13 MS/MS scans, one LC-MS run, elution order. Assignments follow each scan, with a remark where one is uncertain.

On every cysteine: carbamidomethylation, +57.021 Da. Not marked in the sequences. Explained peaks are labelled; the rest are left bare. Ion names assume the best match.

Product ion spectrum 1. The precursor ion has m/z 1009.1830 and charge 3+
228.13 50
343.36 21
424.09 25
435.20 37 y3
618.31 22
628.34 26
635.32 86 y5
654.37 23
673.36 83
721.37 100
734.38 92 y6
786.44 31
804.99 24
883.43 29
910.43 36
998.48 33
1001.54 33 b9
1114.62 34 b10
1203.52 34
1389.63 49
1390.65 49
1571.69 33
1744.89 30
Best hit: KMTGLEEVLLLSSSGTGAMEASVVSLCQK
Probability correct: 0.60

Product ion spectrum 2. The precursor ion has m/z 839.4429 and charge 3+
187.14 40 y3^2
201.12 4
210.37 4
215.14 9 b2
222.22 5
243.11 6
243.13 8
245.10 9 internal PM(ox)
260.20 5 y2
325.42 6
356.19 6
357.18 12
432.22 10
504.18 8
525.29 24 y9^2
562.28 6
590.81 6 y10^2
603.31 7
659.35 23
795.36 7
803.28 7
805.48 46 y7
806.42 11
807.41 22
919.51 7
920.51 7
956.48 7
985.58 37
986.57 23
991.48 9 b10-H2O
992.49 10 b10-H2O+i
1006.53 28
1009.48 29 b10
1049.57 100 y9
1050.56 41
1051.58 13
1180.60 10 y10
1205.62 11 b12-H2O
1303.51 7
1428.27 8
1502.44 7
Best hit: TLTSSFESGVITLMPM(ox)PSFTLIK
Probability correct: 0.90
Precursor error: +4.6 ppm
Backbone bonds with an ion: 7 of 22
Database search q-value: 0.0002
Stretches of unproven order: T1-L2, T3-V10, I11-L13, P15-M16, P17-T20, I22-K23

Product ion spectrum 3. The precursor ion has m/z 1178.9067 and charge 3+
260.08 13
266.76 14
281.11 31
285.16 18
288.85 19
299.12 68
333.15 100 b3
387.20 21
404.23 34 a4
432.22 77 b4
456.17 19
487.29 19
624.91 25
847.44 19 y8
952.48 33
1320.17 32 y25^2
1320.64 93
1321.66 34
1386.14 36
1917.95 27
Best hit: GQFVVFSMPEIGVVGANSKDDESFFSCAGILAR
Probability correct: 0.60

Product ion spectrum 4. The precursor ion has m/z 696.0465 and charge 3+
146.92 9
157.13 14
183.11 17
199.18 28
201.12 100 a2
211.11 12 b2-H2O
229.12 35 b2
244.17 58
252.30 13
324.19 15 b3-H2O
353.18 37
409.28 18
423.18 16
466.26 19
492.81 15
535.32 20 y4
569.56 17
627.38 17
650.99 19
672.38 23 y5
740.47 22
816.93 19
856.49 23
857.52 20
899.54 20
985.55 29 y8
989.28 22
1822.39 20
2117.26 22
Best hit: EVLIVDGFDLELAHQLFK
Probability correct: 0.90
Precursor error: +1.5 ppm
Backbone bonds with an ion: 4 of 17
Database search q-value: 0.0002
Stretches of unproven order: E1-V2, L3-L10, E11-A13, Q15-K18

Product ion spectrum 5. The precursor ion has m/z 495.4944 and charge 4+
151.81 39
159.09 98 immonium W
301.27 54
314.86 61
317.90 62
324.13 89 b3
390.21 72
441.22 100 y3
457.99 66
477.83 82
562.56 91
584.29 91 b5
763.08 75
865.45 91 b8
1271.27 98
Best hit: AHDLFPALWVCDLFM(ox)K
Probability correct: 0.90
Precursor error: +0.2 ppm
Backbone bonds with an ion: 4 of 15
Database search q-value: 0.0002
Stretches of unproven order: A1-D3, L4-F5, P6-L8, W9-L13, F14-K16

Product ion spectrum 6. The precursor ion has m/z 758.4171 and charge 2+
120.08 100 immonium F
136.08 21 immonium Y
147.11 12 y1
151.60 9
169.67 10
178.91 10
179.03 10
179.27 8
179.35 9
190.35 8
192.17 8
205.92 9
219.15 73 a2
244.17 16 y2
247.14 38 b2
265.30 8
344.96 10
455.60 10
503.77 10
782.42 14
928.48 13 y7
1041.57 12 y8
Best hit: VFLDLFVQYFPK
Probability correct: 0.90
Precursor error: +1.5 ppm
Backbone bonds with an ion: 5 of 11
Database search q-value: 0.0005
Stretches of unproven order: V1-F2, L3-D4, F6-F10

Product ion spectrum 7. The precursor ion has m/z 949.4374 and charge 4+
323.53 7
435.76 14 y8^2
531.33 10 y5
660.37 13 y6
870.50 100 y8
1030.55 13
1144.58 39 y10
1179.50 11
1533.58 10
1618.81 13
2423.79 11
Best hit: TTDMMNMCMFDGYTHYLNLVLVNCPIELSGVR
Probability correct: 0.60

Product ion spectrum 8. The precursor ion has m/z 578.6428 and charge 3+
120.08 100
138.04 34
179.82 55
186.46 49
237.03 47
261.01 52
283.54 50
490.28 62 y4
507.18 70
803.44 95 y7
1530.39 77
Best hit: MNLAM(ox)QLLALEIAMR
Probability correct: 0.45
Competing matches: M(ox)NLAMQLLALEIAMR (prob. 0.15)
These differ only in where the modification sits.

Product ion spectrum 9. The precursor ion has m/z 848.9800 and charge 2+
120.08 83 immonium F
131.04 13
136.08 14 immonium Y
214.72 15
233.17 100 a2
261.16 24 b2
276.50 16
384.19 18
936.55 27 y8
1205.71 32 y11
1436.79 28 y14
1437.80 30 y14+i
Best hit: FLSGSGLVLIYEALSK
Probability correct: 0.60

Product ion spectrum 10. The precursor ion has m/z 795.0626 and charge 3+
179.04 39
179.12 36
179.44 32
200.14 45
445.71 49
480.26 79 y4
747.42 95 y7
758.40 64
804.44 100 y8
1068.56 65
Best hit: TPFM(ox)LSVLLTSDEEGPGIFGTR
Probability correct: 0.60

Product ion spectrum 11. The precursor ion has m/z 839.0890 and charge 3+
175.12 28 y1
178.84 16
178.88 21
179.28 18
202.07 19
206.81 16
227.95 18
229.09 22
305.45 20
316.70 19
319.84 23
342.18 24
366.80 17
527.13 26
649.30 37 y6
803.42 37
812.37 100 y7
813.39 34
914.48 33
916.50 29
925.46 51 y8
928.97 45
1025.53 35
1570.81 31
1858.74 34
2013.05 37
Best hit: VSTATSSQGLALM(ox)VEVLYQASGMR
Probability correct: 0.60

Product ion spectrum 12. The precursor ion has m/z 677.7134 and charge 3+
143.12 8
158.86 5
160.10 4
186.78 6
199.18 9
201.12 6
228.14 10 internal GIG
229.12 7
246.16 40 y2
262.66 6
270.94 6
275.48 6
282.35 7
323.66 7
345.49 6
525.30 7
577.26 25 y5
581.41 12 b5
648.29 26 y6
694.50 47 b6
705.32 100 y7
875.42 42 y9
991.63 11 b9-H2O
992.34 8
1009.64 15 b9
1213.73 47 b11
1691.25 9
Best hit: RVVILLLDSFGIGASEDAR
Probability correct: 0.99
Precursor error: +1.1 ppm
Backbone bonds with an ion: 9 of 18
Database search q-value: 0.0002
Stretches of unproven order: R1-L5, L7-S9, S15-D17, A18-R19

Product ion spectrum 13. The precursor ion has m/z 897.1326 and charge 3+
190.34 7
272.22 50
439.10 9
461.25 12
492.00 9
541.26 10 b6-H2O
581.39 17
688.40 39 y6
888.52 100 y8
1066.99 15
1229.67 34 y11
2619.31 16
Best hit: SDLGSVQNQMISTVNNISITQVNVK
Probability correct: 0.60

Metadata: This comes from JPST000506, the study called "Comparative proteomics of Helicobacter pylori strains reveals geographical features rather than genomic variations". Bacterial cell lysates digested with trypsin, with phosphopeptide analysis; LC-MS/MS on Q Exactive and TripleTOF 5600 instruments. Recorded for this sample: organism: Helicobacter pylori. Cleavage enzyme: trypsin.